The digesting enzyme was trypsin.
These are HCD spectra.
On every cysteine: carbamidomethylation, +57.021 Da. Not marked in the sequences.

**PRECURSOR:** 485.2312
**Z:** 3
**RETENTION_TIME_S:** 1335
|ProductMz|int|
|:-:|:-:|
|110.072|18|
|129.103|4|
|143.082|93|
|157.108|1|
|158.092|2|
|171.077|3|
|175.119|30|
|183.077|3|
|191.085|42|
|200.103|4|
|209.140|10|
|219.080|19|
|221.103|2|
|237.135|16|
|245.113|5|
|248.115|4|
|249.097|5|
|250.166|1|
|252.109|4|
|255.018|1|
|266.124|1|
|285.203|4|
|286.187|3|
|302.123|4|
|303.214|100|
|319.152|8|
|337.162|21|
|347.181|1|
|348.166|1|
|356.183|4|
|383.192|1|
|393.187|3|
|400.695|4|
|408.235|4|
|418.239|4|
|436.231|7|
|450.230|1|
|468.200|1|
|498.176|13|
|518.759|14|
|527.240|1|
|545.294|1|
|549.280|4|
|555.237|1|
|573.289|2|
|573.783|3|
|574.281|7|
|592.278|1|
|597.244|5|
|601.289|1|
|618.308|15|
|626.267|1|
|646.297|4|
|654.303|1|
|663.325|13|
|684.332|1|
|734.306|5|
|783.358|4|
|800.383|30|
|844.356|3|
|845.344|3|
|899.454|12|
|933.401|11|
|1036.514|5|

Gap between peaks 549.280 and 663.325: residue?
Spacing 114.045 -> asparagine (N), residue mass 114.043.

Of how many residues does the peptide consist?
12 amino acid residues.

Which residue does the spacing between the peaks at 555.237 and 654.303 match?
The observed gap, 99.066, agrees with the residue mass of valine (V), 99.068.

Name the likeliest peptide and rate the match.
SMAQHVHNMDKR
Match probability: 99%

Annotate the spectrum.
y1 at 175.119; y2 at 303.214; y3 at 418.239; y4 at 549.280; y5 at 663.325; y6 at 800.383; y6^2+ at 400.695; y7 at 899.454; y7^2+ at 450.230; y8 at 1036.514; y8^2+ at 518.759; y10^2+ at 618.308; b2 at 219.080; b5 at 555.237; b6 at 654.303; y1-H2O at 157.108; y1-NH3 at 158.092; y2-H2O at 285.203; y2-NH3 at 286.187; y5-NH3 at 646.297; y6-NH3 at 783.358; y9-H2O^2+ at 573.783; y9-NH3^2+ at 574.281; a2 at 191.085; a5 at 527.240; AQ internal at 200.103; HV-CO internal at 209.140; HV internal at 237.135; HN internal at 252.109; QH internal at 266.124; AQH internal at 337.162; AQHV internal at 436.231; MAQH internal at 468.200; HNMD internal at 498.176; immonium H at 110.072